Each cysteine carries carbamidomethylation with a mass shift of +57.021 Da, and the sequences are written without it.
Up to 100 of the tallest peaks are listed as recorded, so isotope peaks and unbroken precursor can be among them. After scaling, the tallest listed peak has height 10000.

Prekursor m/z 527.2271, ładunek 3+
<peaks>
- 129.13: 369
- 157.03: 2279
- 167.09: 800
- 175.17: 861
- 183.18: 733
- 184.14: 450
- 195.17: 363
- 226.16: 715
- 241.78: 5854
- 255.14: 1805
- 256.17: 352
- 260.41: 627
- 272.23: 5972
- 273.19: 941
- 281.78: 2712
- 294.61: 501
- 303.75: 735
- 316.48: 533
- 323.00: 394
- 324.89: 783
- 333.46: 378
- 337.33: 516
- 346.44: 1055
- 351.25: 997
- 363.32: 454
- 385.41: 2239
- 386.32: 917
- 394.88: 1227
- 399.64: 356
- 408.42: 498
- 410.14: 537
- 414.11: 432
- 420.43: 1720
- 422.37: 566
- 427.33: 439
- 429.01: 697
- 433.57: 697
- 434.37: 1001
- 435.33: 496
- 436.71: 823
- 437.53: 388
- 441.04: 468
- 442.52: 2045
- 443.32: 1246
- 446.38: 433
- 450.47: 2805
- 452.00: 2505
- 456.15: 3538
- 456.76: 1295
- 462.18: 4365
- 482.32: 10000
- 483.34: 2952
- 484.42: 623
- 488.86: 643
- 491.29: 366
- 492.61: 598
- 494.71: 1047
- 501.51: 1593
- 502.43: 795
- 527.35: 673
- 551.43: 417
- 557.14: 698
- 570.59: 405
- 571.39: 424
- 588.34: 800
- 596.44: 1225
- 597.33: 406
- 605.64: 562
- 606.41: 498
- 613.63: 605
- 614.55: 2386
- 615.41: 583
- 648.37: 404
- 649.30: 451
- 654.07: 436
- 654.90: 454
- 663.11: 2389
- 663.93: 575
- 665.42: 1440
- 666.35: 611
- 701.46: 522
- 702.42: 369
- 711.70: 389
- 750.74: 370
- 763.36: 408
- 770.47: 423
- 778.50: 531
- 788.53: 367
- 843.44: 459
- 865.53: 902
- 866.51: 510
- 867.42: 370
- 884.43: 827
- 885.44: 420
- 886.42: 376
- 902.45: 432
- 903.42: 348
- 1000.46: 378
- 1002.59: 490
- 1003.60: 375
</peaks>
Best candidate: SS(ph)PQHSLS(ph)NPLPR
Estimated probability: 65%
Next best: S(ph)SPQHSLS(ph)NPLPR, 30%
Positional isomers that this scan does not fully resolve.
Species: Homo sapiens
Fragment ions under the best match:
mz,ion
175.17,y1
272.23,y2
385.41,y3
241.78,y4²⁺
596.44,y5
763.36,y6
255.14,b2
665.42,y6-H3PO4
778.50,y7-H3PO4
865.53,y8-H3PO4
1002.59,y9-H3PO4
614.55,y11-H3PO4²⁺
157.03,b2-H3PO4
462.18,b4-H2O
303.75,b6-H3PO4²⁺
1000.46,b9-H3PO4
482.32,y4 or y8²⁺
494.71,parent-H3PO4³⁺
597.33,y5+i
666.35,y6-H3PO4+i
866.51,y8-H3PO4+i
1003.60,y9-H3PO4+i

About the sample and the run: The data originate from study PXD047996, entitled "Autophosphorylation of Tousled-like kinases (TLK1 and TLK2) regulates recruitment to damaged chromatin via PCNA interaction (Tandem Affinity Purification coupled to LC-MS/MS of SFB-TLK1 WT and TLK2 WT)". Species: Homo sapiens. Conditions of this sample: strain: HEK293T; material: cell lysate, soluble fraction; genotype: overexpression of SFB-tagged TLK2 wild type; treatment: bait SFB-TLK2; time: 24 hours after transfection; medium: DMEM with 10% fetal bovine serum; extract: tandem affinity purification (streptavidin, S-protein). Mass spectrometer: Orbitrap Fusion. Expect fragment mass errors of up to 0.5 m/z.